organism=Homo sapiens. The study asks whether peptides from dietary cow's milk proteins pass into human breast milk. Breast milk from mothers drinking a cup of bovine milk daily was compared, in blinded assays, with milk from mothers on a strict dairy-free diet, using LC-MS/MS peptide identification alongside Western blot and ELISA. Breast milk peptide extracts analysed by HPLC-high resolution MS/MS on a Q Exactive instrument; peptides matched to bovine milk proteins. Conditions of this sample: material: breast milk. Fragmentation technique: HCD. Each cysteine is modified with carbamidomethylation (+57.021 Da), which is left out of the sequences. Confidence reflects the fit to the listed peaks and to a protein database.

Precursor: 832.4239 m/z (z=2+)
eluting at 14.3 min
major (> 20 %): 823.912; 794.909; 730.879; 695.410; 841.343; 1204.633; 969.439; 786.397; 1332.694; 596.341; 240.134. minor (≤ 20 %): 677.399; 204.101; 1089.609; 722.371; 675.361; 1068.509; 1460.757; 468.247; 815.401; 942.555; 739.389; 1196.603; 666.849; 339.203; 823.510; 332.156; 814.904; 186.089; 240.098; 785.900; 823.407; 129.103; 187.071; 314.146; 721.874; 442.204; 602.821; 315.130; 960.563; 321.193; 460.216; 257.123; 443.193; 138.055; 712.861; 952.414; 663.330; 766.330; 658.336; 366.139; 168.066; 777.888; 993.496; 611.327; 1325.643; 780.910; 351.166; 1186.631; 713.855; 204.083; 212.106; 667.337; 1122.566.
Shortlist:
  (pyro)-QKVEKVKHEDQQQG: 99%
Mods: cyclisation to pyroglutamate on the N-terminus; Formula: C70H114N22O25; Explained intensity: 85%; Cleavages seen: 12 of 13; Observed mass: 1662.833 Da
Explained peaks:
* 204.101 = y2 +QG
* 332.156 = y3 +Q
* 460.216 = y4 +Q
* 841.343 = y7 +HED
* 969.439 = y8 +K
* 1068.509 = y9 +V
* 1196.603 = y10 +K
* 1325.643 = y11 +E
* 663.330 = y11^2
* 712.861 = y12^2 +V
* 240.134 = b2 +(pyro)-QK
* 339.203 = b3 +V
* 468.247 = b4 +E
* 596.341 = b5 +K
* 695.410 = b6 +V
* 823.510 = b7 +K
* 960.563 = b8 +H
* 1089.609 = b9 +E
* 1204.633 = b10 +D
* 602.821 = b10^2
* 1332.694 = b11 +Q
* 666.849 = b11^2
* 1460.757 = b12 +Q
* 730.879 = b12^2
* 794.909 = b13^2 +Q
* 186.089 = y2-H2O
* 187.071 = y2-NH3
* 314.146 = y3-H2O
* 315.130 = y3-NH3
* 442.204 = y4-H2O
* 443.193 = y4-NH3
* 952.414 = y8-NH3
* 321.193 = b3-H2O
* 677.399 = b6-H2O
* 942.555 = b8-H2O
* 1186.631 = b10-H2O
* 658.336 = b11-NH3^2
* 721.874 = b12-H2O^2
* 722.371 = b12-NH3^2
* 785.900 = b13-H2O^2
* 786.397 = b13-NH3^2
* 823.912 = p-NH3^2
* 257.123 = internal QQ